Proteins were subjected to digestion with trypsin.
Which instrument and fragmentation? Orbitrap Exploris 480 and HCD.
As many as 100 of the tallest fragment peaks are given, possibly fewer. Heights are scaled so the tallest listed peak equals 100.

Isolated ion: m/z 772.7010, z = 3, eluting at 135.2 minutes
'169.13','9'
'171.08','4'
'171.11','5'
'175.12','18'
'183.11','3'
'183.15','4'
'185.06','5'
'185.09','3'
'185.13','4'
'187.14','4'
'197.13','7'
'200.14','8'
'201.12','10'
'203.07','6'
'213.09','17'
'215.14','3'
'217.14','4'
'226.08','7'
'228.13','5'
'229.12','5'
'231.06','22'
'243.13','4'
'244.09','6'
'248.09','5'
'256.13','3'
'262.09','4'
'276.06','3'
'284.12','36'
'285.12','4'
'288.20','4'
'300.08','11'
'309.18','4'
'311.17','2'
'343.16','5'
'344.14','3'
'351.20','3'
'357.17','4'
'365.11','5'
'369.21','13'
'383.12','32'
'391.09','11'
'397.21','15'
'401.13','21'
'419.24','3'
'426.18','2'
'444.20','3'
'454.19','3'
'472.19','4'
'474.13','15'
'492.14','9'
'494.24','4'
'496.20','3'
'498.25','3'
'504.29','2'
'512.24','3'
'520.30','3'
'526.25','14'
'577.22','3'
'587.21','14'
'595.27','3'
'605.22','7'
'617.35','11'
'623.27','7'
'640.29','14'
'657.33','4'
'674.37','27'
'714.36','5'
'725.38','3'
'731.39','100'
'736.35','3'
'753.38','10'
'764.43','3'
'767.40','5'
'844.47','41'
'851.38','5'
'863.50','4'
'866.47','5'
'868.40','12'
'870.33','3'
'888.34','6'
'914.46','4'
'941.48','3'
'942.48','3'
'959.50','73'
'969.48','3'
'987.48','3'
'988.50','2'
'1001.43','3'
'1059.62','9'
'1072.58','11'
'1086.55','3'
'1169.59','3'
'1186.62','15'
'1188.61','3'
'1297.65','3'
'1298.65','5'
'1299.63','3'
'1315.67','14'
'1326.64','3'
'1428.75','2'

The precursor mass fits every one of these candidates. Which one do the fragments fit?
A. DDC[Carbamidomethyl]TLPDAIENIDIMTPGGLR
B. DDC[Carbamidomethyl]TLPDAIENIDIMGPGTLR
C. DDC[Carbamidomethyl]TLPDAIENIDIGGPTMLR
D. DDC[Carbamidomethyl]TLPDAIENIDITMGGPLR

The answer is C.

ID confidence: confident, 99%
Annotated peaks: 171.11 -> int. IG, 175.12 -> y1, 185.09 -> int. PD-CO, 185.13 -> int. AI, 187.14 -> int. TL-CO, 197.13 -> int. TL-H2O, 200.14 -> int. NI-CO, 201.12 -> int. ID-CO, 203.07 -> a2, 213.09 -> int. PD, 215.14 -> int. TL, 226.08 -> int. EN-H2O, 228.13 -> int. NI, 229.12 -> int. ID, 231.06 -> b2, 243.13 -> int. IE, 244.09 -> int. EN, 256.13 -> int. GPT, 262.09 -> int. C[Carbamidomethyl]T, 276.06 -> int. DC[Carbamidomethyl], 284.12 -> int. PDA, 288.20 -> y2, 309.18 -> y5 2+, 343.16 -> int. NID, 391.09 -> b3, 397.21 -> int. LPDA, 419.24 -> y3, 474.13 -> b4-H2O, 492.14 -> b4, 520.30 -> y4, 526.25 -> int. PDAIE, 587.21 -> b5-H2O, 605.22 -> b5, 617.35 -> y5, 640.29 -> int. PDAIEN, 657.33 -> y6-NH3, 674.37 -> y6, 714.36 -> y7-NH3, 731.39 -> y7, 844.47 -> y8, 870.33 -> b8-H2O, 888.34 -> b8, 941.48 -> y9-H2O, 942.48 -> y9-H2O 13C, 959.50 -> y9, 1072.58 -> y10, 1169.59 -> y11-NH3, 1186.62 -> y11, 1297.65 -> y12-H2O, 1298.65 -> y12-NH3, 1315.67 -> y12, 1428.75 -> y13